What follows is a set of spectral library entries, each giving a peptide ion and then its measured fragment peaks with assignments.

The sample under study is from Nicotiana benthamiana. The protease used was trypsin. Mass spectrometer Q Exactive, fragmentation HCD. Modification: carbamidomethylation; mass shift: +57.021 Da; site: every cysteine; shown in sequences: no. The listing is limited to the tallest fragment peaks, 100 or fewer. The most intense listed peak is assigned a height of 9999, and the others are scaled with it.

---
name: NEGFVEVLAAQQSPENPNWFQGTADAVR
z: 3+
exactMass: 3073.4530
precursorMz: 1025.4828
ms2:
- [159.091, 2008, "imm W"]
- [175.119, 3968, "y1"]
- [183.149, 1208]
- [211.143, 1434]
- [212.102, 2536, "internal-NP"]
- [215.139, 1609]
- [216.098, 1558, "a2"]
- [225.123, 1390]
- [226.119, 1908]
- [227.101, 1571, "internal-PE"]
- [228.134, 1177]
- [229.118, 1439, "internal-VE"]
- [243.133, 1124]
- [244.092, 2957, "b2"]
- [254.149, 1764]
- [300.154, 3499]
- [301.115, 2747, "b3"]
- [318.180, 3804]
- [341.145, 3110, "internal-PEN"]
- [345.225, 2610, "y3"]
- [353.219, 1880]
- [371.230, 1630]
- [376.219, 1119]
- [399.224, 1280]
- [417.250, 1188]
- [428.179, 1280, "internal-SPEN"]
- [448.182, 2835, "b4"]
- [460.253, 1145, "y4"]
- [530.227, 1132, "b5-NH3"]
- [531.292, 1604, "y5"]
- [548.308, 1476]
- [632.339, 2094, "y6"]
- [633.302, 2086]
- [659.273, 1514, "b6-NH3"]
- [676.291, 1500, "b6"]
- [679.382, 1715]
- [681.331, 4073, "y12++"]
- [689.356, 6869, "y7"]
- [738.337, 1300]
- [748.418, 1598]
- [752.393, 1739]
- [758.342, 1781, "b7-NH3"]
- [775.362, 1834, "b7"]
- [800.396, 2121, "y8-NH3"]
- [817.415, 6356, "y8"]
- [842.399, 1209, "y15-H2O++"]
- [851.395, 4133, "y15++"]
- [866.455, 2042]
- [871.423, 1894, "b8-NH3"]
- [885.482, 2283]
- [888.448, 1521, "b8"]
- [890.433, 2253]
- [894.921, 1527, "y16++"]
- [895.424, 4526]
- [942.458, 1866, "b9-NH3"]
- [959.479, 1561, "b9"]
- [964.485, 9229, "y9"]
- [966.467, 4687]
- [984.533, 1494]
- [993.035, 2979]
- [993.549, 3740]
- [1007.486, 1180]
- [1014.482, 1419, "y18-NH3++"]
- [1016.030, 2153]
- [1017.519, 1156]
- [1019.487, 1309, "parent-H2O+++"]
- [1030.525, 1418, "b10"]
- [1064.475, 1259]
- [1065.521, 1097]
- [1150.558, 4847, "y10"]
- [1158.575, 1087, "b11"]
- [1165.549, 2169]
- [1181.550, 1401]
- [1182.541, 2163]
- [1186.636, 2023]
- [1264.602, 1726, "y11"]
- [1269.647, 1297]
- [1278.629, 1624]
- [1294.615, 1278]
- [1296.621, 1586]
- [1328.611, 1351]
- [1333.660, 1812]
- [1337.626, 1811]
- [1340.602, 1995]
- [1345.663, 1064]
- [1356.667, 1075, "b13-NH3"]
- [1361.657, 9999, "y12"]
- [1373.668, 1674, "b13"]
- [1440.785, 1158]
- [1441.684, 1717]
- [1475.713, 2399, "y13"]
- [1486.712, 1201]
- [1503.779, 2528]
- [1504.785, 2556]
- [1568.804, 1118]
- [1593.798, 1492]
- [1632.824, 2103]
- [1701.800, 4065, "y15"]
- [1788.821, 1288, "y16"]
- [1789.816, 1556, "y16 M+1"]
Probability correct: 90%

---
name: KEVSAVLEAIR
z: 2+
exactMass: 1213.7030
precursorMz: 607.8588
ms2:
- [157.133, 203]
- [158.092, 481, "y1-NH3"]
- [168.112, 357]
- [169.097, 900]
- [171.112, 258]
- [173.127, 363]
- [175.118, 2770, "y1"]
- [183.112, 501]
- [185.127, 293]
- [185.165, 389]
- [186.123, 1157]
- [187.143, 289]
- [197.164, 525]
- [199.106, 362]
- [199.180, 2062]
- [200.139, 489]
- [201.123, 685]
- [202.081, 337]
- [211.107, 227]
- [213.158, 299]
- [215.138, 311]
- [227.101, 331]
- [227.175, 1192]
- [228.134, 440]
- [229.118, 714]
- [235.106, 214]
- [239.095, 385]
- [242.149, 208]
- [243.133, 320]
- [258.107, 1347]
- [260.106, 570]
- [271.180, 465, "y2-NH3"]
- [271.212, 756]
- [281.196, 757]
- [282.180, 350]
- [288.202, 5412, "y2"]
- [299.207, 1618]
- [300.153, 223]
- [339.165, 221]
- [341.216, 269]
- [343.196, 291]
- [350.197, 200]
- [356.192, 307]
- [359.239, 332, "y3"]
- [368.228, 427]
- [371.192, 366]
- [396.224, 280]
- [397.206, 506]
- [409.204, 245]
- [414.234, 2192]
- [417.245, 590]
- [429.748, 476]
- [430.284, 563]
- [465.197, 1167]
- [468.244, 216]
- [471.258, 208, "y4-NH3"]
- [487.233, 354]
- [488.283, 1759, "y4"]
- [497.274, 426, "b5-H2O"]
- [515.283, 435, "b5"]
- [561.316, 534]
- [575.037, 248]
- [583.292, 226]
- [585.847, 215]
- [586.357, 605, "a6"]
- [590.059, 252]
- [593.294, 374]
- [596.345, 430, "b6-H2O"]
- [597.331, 224, "b6-NH3"]
- [598.852, 1497, "parent-H2O++"]
- [599.347, 2956, "parent-NH3++"]
- [600.319, 694]
- [601.367, 3637, "y5"]
- [614.352, 692, "b6"]
- [616.356, 969]
- [665.287, 244]
- [674.396, 217]
- [698.324, 198]
- [699.385, 424]
- [700.435, 2575, "y6"]
- [727.439, 579, "b7"]
- [745.398, 2000]
- [756.354, 342]
- [761.435, 426]
- [798.469, 483]
- [801.481, 5675]
- [827.390, 522]
- [844.467, 1159]
- [858.483, 2595]
- [898.485, 366]
- [899.487, 447]
- [916.507, 7087]
- [927.511, 1694, "b9"]
- [957.548, 282]
- [987.528, 1169]
- [1029.596, 2527]
- [1068.602, 526, "y10-H2O"]
- [1072.579, 396]
- [1086.612, 9999, "y10"]
- [1096.598, 503]
Probability correct: 99%

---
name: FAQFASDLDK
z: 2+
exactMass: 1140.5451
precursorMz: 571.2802
ms2:
- [157.133, 1087]
- [159.076, 1666]
- [159.091, 3161]
- [159.112, 729]
- [173.128, 1747]
- [175.118, 2456]
- [183.075, 619]
- [183.149, 793]
- [185.128, 1019]
- [185.164, 2424]
- [186.087, 1050]
- [187.070, 808]
- [187.143, 566]
- [191.117, 7558, "a2"]
- [197.127, 976]
- [198.087, 1499]
- [199.180, 871]
- [200.102, 1615]
- [201.122, 2267]
- [211.143, 741]
- [213.159, 936]
- [215.138, 1191]
- [216.097, 756]
- [219.112, 4360, "b2"]
- [226.082, 817]
- [226.118, 1660]
- [228.133, 1033]
- [229.118, 818]
- [231.114, 1553]
- [233.127, 663]
- [234.144, 659]
- [236.139, 733]
- [237.122, 1728]
- [243.108, 1554]
- [243.134, 723]
- [244.092, 4038]
- [244.129, 800, "y2-H2O"]
- [244.165, 684]
- [251.103, 881]
- [261.155, 1737]
- [262.140, 2544, "y2"]
- [265.117, 745]
- [276.133, 718]
- [290.116, 853]
- [297.155, 917]
- [303.177, 661]
- [310.211, 549]
- [322.664, 1553]
- [325.186, 808]
- [329.181, 605]
- [330.142, 972, "b3-NH3"]
- [336.662, 716]
- [347.170, 2915, "b3"]
- [356.193, 1244]
- [357.172, 914]
- [361.191, 584]
- [372.242, 627]
- [375.223, 2607, "y3"]
- [389.184, 1870]
- [421.170, 674, "internal-FASD"]
- [431.178, 691, "internal-SDLD"]
- [453.220, 4340, "y8-H2O++"]
- [455.264, 600]
- [471.293, 885]
- [490.248, 1628, "y4"]
- [531.219, 628]
- [536.248, 901]
- [543.348, 2246]
- [560.277, 560]
- [568.344, 6332]
- [575.261, 1577]
- [577.281, 5029, "y5"]
- [581.274, 799]
- [633.295, 599]
- [648.319, 7236, "y6"]
- [651.272, 948]
- [654.380, 801]
- [665.303, 735]
- [672.409, 916]
- [694.353, 1081]
- [699.419, 865]
- [717.372, 677]
- [734.323, 660]
- [754.425, 1601]
- [759.330, 547]
- [777.366, 582]
- [785.474, 2176]
- [787.348, 645]
- [795.386, 9999, "y7"]
- [798.311, 609]
- [830.450, 751]
- [856.521, 697]
- [878.468, 1357]
- [905.433, 936, "y8-H2O"]
- [906.417, 4577, "y8-NH3"]
- [923.443, 2812, "y8"]
- [942.510, 792]
- [959.490, 1306]
- [994.483, 2734, "y9"]
- [1014.475, 840]
Probability correct: 99%